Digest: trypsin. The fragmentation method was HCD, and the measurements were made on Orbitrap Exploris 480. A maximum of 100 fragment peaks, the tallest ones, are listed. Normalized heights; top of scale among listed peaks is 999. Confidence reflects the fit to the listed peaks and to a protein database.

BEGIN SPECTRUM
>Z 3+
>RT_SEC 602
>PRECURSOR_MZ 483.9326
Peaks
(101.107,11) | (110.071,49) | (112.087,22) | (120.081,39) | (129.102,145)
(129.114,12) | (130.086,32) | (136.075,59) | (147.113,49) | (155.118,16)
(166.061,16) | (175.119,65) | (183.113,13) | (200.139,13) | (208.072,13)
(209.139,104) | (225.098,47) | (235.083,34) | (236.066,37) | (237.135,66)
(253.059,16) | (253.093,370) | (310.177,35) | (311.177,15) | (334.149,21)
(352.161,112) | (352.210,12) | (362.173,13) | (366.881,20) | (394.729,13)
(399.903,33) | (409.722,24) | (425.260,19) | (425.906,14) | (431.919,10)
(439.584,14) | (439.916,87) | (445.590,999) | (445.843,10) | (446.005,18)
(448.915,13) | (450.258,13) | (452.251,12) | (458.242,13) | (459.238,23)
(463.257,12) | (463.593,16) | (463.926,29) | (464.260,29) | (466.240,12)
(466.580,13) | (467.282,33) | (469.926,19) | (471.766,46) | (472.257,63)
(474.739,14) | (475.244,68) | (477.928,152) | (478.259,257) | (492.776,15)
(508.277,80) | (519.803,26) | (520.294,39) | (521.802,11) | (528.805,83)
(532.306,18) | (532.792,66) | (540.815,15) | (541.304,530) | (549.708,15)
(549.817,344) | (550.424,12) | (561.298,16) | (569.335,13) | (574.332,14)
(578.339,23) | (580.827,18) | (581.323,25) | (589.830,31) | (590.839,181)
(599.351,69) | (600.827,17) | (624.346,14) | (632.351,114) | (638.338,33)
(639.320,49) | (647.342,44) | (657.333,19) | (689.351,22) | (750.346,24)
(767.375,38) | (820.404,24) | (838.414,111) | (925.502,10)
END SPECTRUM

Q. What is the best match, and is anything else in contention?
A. {"DHVPGRRPVFNR": "high"}

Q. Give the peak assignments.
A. y1+ +R (175.119); y5+ (632.351); y6++ +R (394.729); y9++ +PGR (549.817); y9+++ (366.881); y10++ +V (599.351); y10+++ (399.903); y11+++ +H (445.590); b2+ +DH (253.093); b3+ +V (352.161); b7++ (409.722); b10++ +PVF (581.323); b11++ +N (638.338); y8-NH3++ (492.776); y9-NH3++ (541.304); y10-NH3++ (590.839); b2-H2O+ (235.083); b3-H2O+ (334.149); a2+ (225.098); prec-H2O+++ (477.928); prec-NH3+++ (478.259); int(HV-CO) (209.139); int(HV) (237.135); int(PVFN) (458.242); int(PGRR) (467.282); imm(H) (110.071); imm(R-NH3) (112.087); imm(F) (120.081); imm(R) (129.114)
Probable second peptide in the scan: KAQMPTYK, 2+, precursor 483.76. Ions: y1+ (147.113); b2+ (200.139); y2+ (310.177); b4+ (459.238); y4+ (508.277); y5+ (639.320); b6+ (657.333); y6+ (767.375); b7+ (820.404); y7+ (838.414)